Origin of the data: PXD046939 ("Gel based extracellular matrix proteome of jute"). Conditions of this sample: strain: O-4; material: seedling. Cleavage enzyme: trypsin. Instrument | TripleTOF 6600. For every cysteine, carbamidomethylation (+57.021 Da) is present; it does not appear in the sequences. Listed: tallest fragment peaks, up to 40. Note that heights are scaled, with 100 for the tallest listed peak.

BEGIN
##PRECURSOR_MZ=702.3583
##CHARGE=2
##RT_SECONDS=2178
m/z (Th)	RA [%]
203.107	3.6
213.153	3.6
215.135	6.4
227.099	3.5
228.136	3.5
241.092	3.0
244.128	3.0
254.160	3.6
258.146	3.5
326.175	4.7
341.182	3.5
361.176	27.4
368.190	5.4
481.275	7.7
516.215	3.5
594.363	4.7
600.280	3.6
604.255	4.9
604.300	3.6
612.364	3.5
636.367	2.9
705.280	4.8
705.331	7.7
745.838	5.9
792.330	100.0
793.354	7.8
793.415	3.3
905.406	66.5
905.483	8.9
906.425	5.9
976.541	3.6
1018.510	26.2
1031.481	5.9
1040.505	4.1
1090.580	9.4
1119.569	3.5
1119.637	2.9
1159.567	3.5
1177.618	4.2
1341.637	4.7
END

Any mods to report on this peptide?
Modifications to report: none.

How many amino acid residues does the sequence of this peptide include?
The peptide is 15 residues long.

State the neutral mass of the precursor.
With 1.00728 as the proton mass, (m/z − 1.00728) × 2 = 1402.702 Da.

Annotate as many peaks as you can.
215.135 -> internal TL; 228.136 -> b3; 361.176 -> y3; 368.190 -> b5-H2O; 481.275 -> b6-H2O; 594.363 -> b7-H2O; 604.255 -> y6; 612.364 -> b7; 705.331 -> y7; 792.330 -> y8; 905.406 -> y9; 1018.510 -> y10; 1119.569 -> y11; 1159.567 -> y12-NH3

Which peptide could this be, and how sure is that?
GGLGTLLSTGADGER [secure]

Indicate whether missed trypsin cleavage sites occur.
Zero missed sites.

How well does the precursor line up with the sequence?
We calculate m/z 702.3599, so the error is -2.3 ppm.

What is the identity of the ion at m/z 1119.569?
Ion y11 is the peak at m/z 1119.569: the last 11 residues (TLLSTGADGER), charge 1+.